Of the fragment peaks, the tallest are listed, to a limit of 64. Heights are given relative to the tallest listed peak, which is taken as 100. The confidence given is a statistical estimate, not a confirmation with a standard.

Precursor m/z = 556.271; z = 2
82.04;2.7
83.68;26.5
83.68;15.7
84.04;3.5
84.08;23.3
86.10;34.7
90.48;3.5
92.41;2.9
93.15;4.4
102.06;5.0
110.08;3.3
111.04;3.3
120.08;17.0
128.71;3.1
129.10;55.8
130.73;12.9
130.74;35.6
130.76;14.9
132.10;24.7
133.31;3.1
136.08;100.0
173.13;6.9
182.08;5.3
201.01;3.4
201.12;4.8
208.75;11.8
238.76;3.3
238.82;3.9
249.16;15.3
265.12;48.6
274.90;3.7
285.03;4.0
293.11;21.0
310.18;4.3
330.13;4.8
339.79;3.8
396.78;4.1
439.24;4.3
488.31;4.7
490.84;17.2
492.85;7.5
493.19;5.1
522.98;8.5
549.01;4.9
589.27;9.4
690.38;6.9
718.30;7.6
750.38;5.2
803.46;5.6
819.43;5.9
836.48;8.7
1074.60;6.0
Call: YEEAMKEVL, probability 0.99
Modifications: none | Elemental formula: C49H78N10O17S | Theoretical neutral mass: 1110.5267 Da | Intensity explained: 44% | Source protein: Ankycorbin (RAI14, Q9P0K7) | Protein's organism: Homo sapiens | Stretches of unproven order: Y1-E2, K6-V8
Peak labels:
82.04;2.7 (?)
83.68;26.5 (?)
83.68;15.7 (?)
84.04;3.5 (imm E-H2O)
84.08;23.3 (imm K-NH3)
86.10;34.7 (imm L/I)
90.48;3.5 (?)
92.41;2.9 (?)
93.15;4.4 (?)
102.06;5.0 (imm E)
110.08;3.3 (?)
111.04;3.3 (?)
120.08;17.0 (?)
128.71;3.1 (?)
129.10;55.8 (?)
130.73;12.9 (?)
130.74;35.6 (?)
130.76;14.9 (?)
132.10;24.7 (y1)
133.31;3.1 (?)
136.08;100.0 (imm Y)
173.13;6.9 (?)
182.08;5.3 (?)
201.01;3.4 (?)
201.12;4.8 (?)
208.75;11.8 (?)
238.76;3.3 (?)
238.82;3.9 (?)
249.16;15.3 (?)
265.12;48.6 (a2)
274.90;3.7 (?)
285.03;4.0 (?)
293.11;21.0 (b2)
310.18;4.3 (y5²⁺)
330.13;4.8 (?)
339.79;3.8 (?)
396.78;4.1 (?)
439.24;4.3 (?)
488.31;4.7 (y4)
490.84;17.2 (?)
492.85;7.5 (?)
493.19;5.1 (b4)
522.98;8.5 (?)
549.01;4.9 (?)
589.27;9.4 (?)
690.38;6.9 (y6)
718.30;7.6 (?)
750.38;5.2 (?)
803.46;5.6 (?)
819.43;5.9 (y7)
836.48;8.7 (?)
1074.60;6.0 (?)

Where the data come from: Sample organism: Homo sapiens. Sample conditions: material: ovarian tumor tissue; clinical group: high-grade serous ovarian carcinoma; extract: MHC class I immunoprecipitated peptides (W6/32). These are peptides measured without any protease digest. The peptides were measured on Q Exactive HF.